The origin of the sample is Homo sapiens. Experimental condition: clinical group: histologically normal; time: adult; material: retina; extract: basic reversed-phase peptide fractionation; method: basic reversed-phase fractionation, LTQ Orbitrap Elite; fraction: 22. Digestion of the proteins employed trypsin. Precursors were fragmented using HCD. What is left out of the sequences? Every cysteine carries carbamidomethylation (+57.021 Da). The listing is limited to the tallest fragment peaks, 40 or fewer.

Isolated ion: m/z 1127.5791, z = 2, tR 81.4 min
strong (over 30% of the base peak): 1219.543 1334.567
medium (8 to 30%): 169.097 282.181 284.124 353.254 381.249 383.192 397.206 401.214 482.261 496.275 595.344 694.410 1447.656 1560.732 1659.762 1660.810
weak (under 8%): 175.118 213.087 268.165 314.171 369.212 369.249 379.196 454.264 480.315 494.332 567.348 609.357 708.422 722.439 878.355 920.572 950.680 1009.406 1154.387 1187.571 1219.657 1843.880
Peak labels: 175.118 is y1, 401.214 is y3, 878.355 is y7, 1009.406 is y8, 1219.543 is y10, 1334.567 is y11, 1447.656 is y12, 1560.732 is y13, 314.171 is b3, 482.261 is b5, 595.344 is b6, 694.410 is b7, 920.572 is b9, 454.264 is a5, 567.348 is a6, 169.097 is internal PA, 213.087 is internal DP, 282.181 is internal PAI, 284.124 is internal DPA, 381.249 is internal PAIV, 383.192 is internal VDPA, 397.206 is internal DPAI, 494.332 is internal PAIVL
Rank 1: VVDPAIVLLDPLMTCSEPER (confidence 0.99)
Formula: C98H164N24O32S2; Bond coverage: 11 of 19; Taxon: Homo sapiens; Neutral mass: 2253.144 Da; Order taken from the database: V1-D3, P4-A5, P11-L12, T14-E17, P18-E19